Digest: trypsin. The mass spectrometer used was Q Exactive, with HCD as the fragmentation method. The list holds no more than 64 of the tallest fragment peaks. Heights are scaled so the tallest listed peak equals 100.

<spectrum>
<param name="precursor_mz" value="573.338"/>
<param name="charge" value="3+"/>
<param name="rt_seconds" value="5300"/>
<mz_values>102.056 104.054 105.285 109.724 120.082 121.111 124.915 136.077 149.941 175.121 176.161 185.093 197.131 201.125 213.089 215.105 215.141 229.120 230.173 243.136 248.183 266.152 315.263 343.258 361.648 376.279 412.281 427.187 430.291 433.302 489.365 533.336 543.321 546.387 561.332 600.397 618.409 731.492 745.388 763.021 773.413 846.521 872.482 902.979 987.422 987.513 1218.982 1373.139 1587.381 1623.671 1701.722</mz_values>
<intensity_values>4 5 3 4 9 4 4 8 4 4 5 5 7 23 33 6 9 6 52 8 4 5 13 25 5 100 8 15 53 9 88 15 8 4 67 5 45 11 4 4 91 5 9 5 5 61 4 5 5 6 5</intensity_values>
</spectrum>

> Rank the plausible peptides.
(tmt)-ISMPDVDLELK(tmt) (99%)

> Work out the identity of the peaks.
102.056	Imm-E
104.054	Imm-M
185.093	PD-CO internal
201.125	DL-CO internal
213.089	PD internal
215.105	DV internal
215.141	LE-CO internal
229.120	DL internal
230.173	intact tag
243.136	LE internal
315.263	a1
343.258	b1
376.279	y1
412.281	b2-H2O
427.187	PDVD internal
430.291	b2
489.365	y2
533.336	a3
543.321	b3-H2O
561.332	b3
600.397	y3-H2O
618.409	y3
731.492	y4
773.413	b5
846.521	y5
872.482	b6
987.513	b7